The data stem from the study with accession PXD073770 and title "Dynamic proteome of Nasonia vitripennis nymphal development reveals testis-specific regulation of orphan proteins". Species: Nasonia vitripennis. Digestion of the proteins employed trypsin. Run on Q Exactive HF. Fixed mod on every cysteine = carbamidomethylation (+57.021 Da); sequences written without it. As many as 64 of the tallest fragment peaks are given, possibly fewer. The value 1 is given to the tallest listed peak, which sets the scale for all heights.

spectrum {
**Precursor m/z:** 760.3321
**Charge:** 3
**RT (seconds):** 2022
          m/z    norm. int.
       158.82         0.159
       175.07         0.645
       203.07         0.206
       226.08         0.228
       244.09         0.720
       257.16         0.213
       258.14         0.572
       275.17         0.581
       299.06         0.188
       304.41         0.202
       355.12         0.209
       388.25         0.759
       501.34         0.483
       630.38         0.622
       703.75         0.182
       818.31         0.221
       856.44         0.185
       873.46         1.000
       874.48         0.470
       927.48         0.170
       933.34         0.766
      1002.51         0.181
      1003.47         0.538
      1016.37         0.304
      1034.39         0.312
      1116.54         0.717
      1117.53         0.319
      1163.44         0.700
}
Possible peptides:
* DSQDKEDDTENENEELLQK (confident, 99%)
Chemical formula: C90H143N25O44 | Calculated monoisotopic mass: 2277.9721 Da | Bonds covered: 11 of 18
Labelled peaks: 175.07 is a2 | 203.07 is b2 | 244.09 is int QD | 257.16 is y2-H2O | 258.14 is y2-NH3 | 275.17 is y2 | 388.25 is y3 | 501.34 is y4 | 630.38 is y5 | 703.75 is b12^2+ | 818.31 is b7 | 856.44 is y7-NH3 | 873.46 is y7 | 933.34 is b8 | 1002.51 is y8 | 1016.37 is b9-H2O | 1034.39 is b9 | 1116.54 is y9 | 1163.44 is b10